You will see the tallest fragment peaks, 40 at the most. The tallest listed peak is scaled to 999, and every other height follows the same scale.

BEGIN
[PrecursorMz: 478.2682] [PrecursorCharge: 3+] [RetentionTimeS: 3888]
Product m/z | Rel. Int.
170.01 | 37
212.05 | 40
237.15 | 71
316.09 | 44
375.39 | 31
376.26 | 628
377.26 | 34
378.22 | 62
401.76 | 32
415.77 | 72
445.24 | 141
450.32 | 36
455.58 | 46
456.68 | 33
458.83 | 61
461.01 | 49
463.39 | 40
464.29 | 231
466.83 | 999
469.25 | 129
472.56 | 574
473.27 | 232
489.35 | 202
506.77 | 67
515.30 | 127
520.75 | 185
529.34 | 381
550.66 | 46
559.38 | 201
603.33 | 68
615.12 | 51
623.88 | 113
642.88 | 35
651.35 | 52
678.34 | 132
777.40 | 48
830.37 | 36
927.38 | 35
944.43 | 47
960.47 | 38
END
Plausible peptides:
1. WERPNFNIK[+229.1629] 99%
PTMs: a TMT 6/10/11-plex tag on K9
Theoretical neutral mass: 1431.7826 Da
Mass error: +0.1 ppm
Explained intensity: 37%
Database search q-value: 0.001
Protein's organism: Homo sapiens
Measured neutral mass: 1431.783 Da
Residues whose order the peaks leave open: R3-F6
Peak annotations: 316.09 [b2] | 376.26 [y1] | 377.26 [y1 iso1] | 415.77 [b6^2] | 489.35 [y2] | 520.75 [b8-17^2 or b8-18^2] | 529.34 [b8^2] | 559.38 [y7^2] | 603.33 [y3] | 623.88 [y8^2] | 830.37 [b6] | 927.38 [b7-17] | 944.43 [b7]

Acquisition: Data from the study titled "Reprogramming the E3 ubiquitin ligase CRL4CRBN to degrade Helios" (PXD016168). In terms of species, the sample is from Homo sapiens. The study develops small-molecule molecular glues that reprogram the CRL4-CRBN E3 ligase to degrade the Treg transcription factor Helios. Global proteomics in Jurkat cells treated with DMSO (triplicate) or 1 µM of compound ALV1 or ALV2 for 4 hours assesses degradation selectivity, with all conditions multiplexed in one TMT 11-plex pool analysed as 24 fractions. Sample conditions: run type: fraction series; strain: Jurkat; material: cells; health: T-cell acute lymphoblastic leukemia cell line; time: 4 hours; tmt channels: vehicle (DMSO) x3, ALV1 1 µM, ALV2 1 µM; fraction: 5. Digestion of the proteins employed trypsin. Acquisition details: instrument Orbitrap Fusion Lumos, fragmentation CID. MS2 resolution: low (0.5 m/z tolerance).